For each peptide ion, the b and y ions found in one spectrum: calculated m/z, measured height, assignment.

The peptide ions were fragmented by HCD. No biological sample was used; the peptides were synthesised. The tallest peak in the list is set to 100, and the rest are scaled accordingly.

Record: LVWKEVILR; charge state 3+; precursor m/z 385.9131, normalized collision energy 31
175.1190 18 y1
213.1598 7 b2
288.2030 19 y2
379.2502 11 y6++
401.2871 23 y3
472.2898 10 y7++
500.3555 32 y4
521.8240 3 y8++
629.3981 100 y5
656.3766 3 b5
755.4450 1 b6
757.4930 53 y6
943.5724 4 y7

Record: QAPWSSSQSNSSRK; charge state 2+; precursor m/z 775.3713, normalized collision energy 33
200.1030 15 b2
297.1557 7 b3
534.2574 7 y10++
627.2971 11 y11++
675.8235 100 y12++
678.3529 12 y6
702.3185 5 b13++
711.3420 8 y13++
806.4115 10 y7
893.4435 12 y8
980.4756 29 y9
1067.5076 58 y10
1253.5869 16 y11
1350.6396 44 y12

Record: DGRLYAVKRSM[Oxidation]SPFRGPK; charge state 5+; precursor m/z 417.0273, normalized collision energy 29
147.1128 26 y1
244.1656 3 y2
303.1557 5 b5++
329.1568 38 b3
338.6743 5 b6++
351.2083 18 y6++
388.2085 5 b7++
393.5415 8 y10+++
394.7243 8 y7++
436.2398 54 y11+++
442.2408 54 b4
469.2626 79 y12+++
492.9417 100 y13+++
530.3065 3 b9++
547.2961 13 y14+++
589.8086 13 y10++
604.3566 5 y5
605.3042 33 b5
653.8561 26 y11++
676.3413 26 b6
701.4093 10 y6
703.3903 5 y12++
788.4413 3 y7

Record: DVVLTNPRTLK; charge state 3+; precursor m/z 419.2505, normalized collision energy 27
147.1128 11 y1
215.1026 32 b2
260.1969 1 y2
314.1711 3 b3
364.7243 6 y6++
415.2481 33 y7++
471.7902 59 y8++
521.3244 100 y9++
570.8586 2 y10++
614.3984 24 y5
728.4413 16 y6
829.4890 46 y7
942.5731 6 y8

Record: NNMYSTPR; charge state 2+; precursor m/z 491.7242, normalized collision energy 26
175.1190 4 y1
229.0931 56 b2
272.1717 14 y2
312.1610 1 y5++
360.1336 26 b3
373.2194 12 y3
377.6812 2 y6++
460.2514 69 y4
523.1970 2 b4
623.3148 100 y5
754.3552 55 y6
868.3982 3 y7

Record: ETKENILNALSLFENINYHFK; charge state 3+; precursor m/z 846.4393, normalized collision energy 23
294.1812 25 y2
431.2401 25 y3
507.2667 38 b9++
563.8088 12 b10++
594.3035 25 y4
606.2958 38 y9++
607.3248 25 b11++
662.8379 25 y10++
706.3539 38 y11++
708.3464 62 y5
715.3621 12 b6
762.8959 12 y12++
821.4304 25 y6
828.4462 25 b7
855.4359 25 y14++
911.9780 25 y15++
935.4734 62 y7
1013.5262 25 b9
1025.5415 12 y17++
1064.5160 88 y8
1090.0627 38 y18++
1122.5684 25 b19++
1211.5844 100 y9
1324.6685 25 y10
1326.7263 12 b12
1411.7004 38 y11

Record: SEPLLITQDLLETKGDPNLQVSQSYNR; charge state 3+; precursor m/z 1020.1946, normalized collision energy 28
175.1190 8 y1
217.0819 22 b2
289.1619 5 y2
314.1347 20 b3
427.2187 28 b4
452.2252 5 y3
539.2573 16 y4
540.3028 35 b5
653.3309 13 y11++
667.3158 8 y5
739.3552 1 y13++
754.3478 44 y6
803.4026 10 y14++
853.4163 32 y7
853.9265 16 y15++
877.4645 1 b16++
918.4478 14 y16++
974.9898 15 y17++
981.4749 29 y8
1031.5319 20 y18++
1089.0453 22 y19++
1094.5588 14 y9
1153.0746 19 y20++
1203.5984 100 y21++
1208.6018 5 y10
1260.1405 72 y22++
1260.6632 90 b23++
1305.6545 90 y11
1316.6825 35 y23++
1373.2245 9 y24++
1420.6815 6 y12
1421.7509 16 y25++
1477.7030 29 y13
1605.7980 5 y14
1706.8456 8 y15
1835.8882 3 y16

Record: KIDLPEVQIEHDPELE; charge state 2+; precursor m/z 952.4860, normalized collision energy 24
148.0604 8 y1
242.1863 6 b2
261.1445 8 y2
357.2133 20 b3
470.2973 37 b4
487.2399 58 y4
602.2668 10 y5
709.3698 25 b12++
717.8410 6 y12++
739.3257 16 y6
795.4611 15 b7
822.4174 54 b14++
868.3683 13 y7
878.9594 100 b15++
888.4385 10 y15++
923.5197 6 b8
981.4524 10 y8
1036.6038 9 b9
1109.5110 8 y9
1302.7052 8 b11
1417.7322 19 b12
1434.6747 16 y12

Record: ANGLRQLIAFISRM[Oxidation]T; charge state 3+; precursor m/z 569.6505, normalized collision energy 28
120.0655 6 y1
186.0873 8 b2
243.1088 2 b3
267.1009 3 y2
312.1627 15 y5++
320.6799 5 b6++
356.1928 2 b4
377.2219 24 b7++
385.6969 15 y6++
421.2155 3 y7++
423.2020 10 y3
433.7640 21 b8++
469.2825 18 b9++
477.7575 4 y8++
510.2341 95 y4
512.2939 4 b5
534.2995 4 y9++
542.8167 6 b10++
623.3181 79 y5
640.3525 11 b6
676.3794 3 y11++
720.9254 6 b13++
732.9214 3 y12++
753.4366 65 b7
761.4321 28 y13++
770.3865 68 y6
794.4431 5 b14++
818.4536 6 y14++
841.4236 100 y7
866.5207 37 b8
937.5578 47 b9
954.5077 7 y8
1084.6262 23 b10

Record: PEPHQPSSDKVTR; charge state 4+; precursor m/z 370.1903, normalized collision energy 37
175.1190 75 y1
227.1026 36 b2
231.1108 7 b4++
252.1686 6 y4++
276.1666 91 y2
295.1401 11 b5++
309.6821 5 y5++
324.1554 5 b3
353.1981 5 y6++
375.2350 100 y3
396.7141 18 y7++
445.2405 6 y8++
461.2143 19 b4
503.3300 57 y4
618.3569 17 y5
705.3890 31 y6
792.4210 47 y7
889.4738 12 y8

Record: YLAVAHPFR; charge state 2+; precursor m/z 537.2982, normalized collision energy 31
175.1190 8 y1
277.1547 52 b2
278.6532 8 y4++
314.1717 9 y5++
322.1874 2 y2
348.1918 38 b3
363.7059 13 y6++
399.2245 42 y7++
419.2401 42 y3
447.2602 4 b4
455.7665 20 y8++
518.2973 2 b5
556.2991 35 y4
627.3362 61 y5
655.3562 4 b6
726.4045 33 y6
797.4417 100 y7
910.5258 8 y8

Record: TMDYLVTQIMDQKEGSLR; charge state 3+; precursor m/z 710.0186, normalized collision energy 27
175.1190 4 y1
233.0954 20 b2
348.1224 25 b3
409.2299 1 y7++
432.2565 3 y4
466.7434 3 y8++
511.1857 7 b4
532.2637 4 y9++
561.2991 5 y5
588.8057 7 y10++
624.2698 5 b5
652.8350 6 y11++
689.3940 4 y6
703.3588 48 y12++
723.3382 1 b6
752.8931 62 y13++
809.4351 43 y14++
817.4526 5 y7
890.9667 29 y15++
932.4796 6 y8
948.4802 100 y16++
1014.0004 5 y17++
1063.5200 12 y9
1065.5286 4 b9
1176.6041 6 y10
1304.6627 2 y11
1405.7104 5 y12

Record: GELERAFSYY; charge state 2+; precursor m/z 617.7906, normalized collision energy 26
182.0812 84 y1
187.0713 14 b2
300.1554 4 b3
345.1445 43 y2
429.1980 1 b4
432.1765 8 y3
445.7220 7 b8++
524.7585 5 y8++
527.2536 6 b9++
579.2449 2 y4
585.2991 8 b5
656.3362 12 b6
803.4046 48 b7
806.3832 8 y6
890.4366 82 b8
935.4258 19 y7
1048.5098 23 y8
1053.5000 100 b9